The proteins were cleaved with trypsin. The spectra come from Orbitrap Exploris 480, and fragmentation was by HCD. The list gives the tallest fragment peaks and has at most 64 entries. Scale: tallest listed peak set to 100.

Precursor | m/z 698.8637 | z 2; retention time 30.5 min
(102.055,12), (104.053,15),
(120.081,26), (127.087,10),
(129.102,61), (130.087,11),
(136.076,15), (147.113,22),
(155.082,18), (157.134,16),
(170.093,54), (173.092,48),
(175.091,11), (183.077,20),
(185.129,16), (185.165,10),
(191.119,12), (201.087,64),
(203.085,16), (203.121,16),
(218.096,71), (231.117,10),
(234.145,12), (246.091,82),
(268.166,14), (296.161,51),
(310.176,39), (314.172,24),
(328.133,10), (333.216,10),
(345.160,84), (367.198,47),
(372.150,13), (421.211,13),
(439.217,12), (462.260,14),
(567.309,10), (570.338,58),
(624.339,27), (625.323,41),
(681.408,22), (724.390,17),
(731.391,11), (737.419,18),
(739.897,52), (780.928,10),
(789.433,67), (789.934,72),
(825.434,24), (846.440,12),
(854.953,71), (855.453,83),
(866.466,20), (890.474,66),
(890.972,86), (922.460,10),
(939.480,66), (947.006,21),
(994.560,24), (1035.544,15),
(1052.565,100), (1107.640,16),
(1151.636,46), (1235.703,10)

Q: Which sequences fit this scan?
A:
#1 NMVLNTVYEVSK, probability 99%

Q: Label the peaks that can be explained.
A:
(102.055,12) imm. E, (104.053,15) imm. M,
(120.081,26) none, (127.087,10) none,
(129.102,61) y1-H2O+, (130.087,11) y1-NH3+,
(136.076,15) imm. Y, (147.113,22) y1+,
(155.082,18) none, (157.134,16) none,
(170.093,54) none, (173.092,48) none,
(175.091,11) none, (183.077,20) none,
(185.129,16) none, (185.165,10) none,
(191.119,12) none, (201.087,64) none,
(203.085,16) none, (203.121,16) none,
(218.096,71) a2+, (231.117,10) none,
(234.145,12) y2+, (246.091,82) b2+,
(268.166,14) none, (296.161,51) none,
(310.176,39) none, (314.172,24) none,
(328.133,10) b3-NH3+, (333.216,10) y3+,
(345.160,84) b3+, (367.198,47) none,
(372.150,13) none, (421.211,13) none,
(439.217,12) none, (462.260,14) y4+,
(567.309,10) y10-H2O++, (570.338,58) none,
(624.339,27) none, (625.323,41) y5+,
(681.408,22) none, (724.390,17) y6+,
(731.391,11) none, (737.419,18) none,
(739.897,52) none, (780.928,10) none,
(789.433,67) none, (789.934,72) none,
(825.434,24) y7+, (846.440,12) none,
(854.953,71) none, (855.453,83) none,
(866.466,20) none, (890.474,66) none,
(890.972,86) none, (922.460,10) y8-NH3+,
(939.480,66) y8+, (947.006,21) none,
(994.560,24) none, (1035.544,15) y9-NH3+,
(1052.565,100) y9+, (1107.640,16) none,
(1151.636,46) y10+, (1235.703,10) none
Probably mixed in: EALAMVNEQLKEIGKEYK (3+), giving 201.087 is b2+; 310.176 is y2+; 314.172 is b3+; 439.217 is y3+; 624.339 is y5+; 737.419 is y6+; 866.466 is y7+; 994.560 is y8+; 1107.640 is y9+; 1235.703 is y10+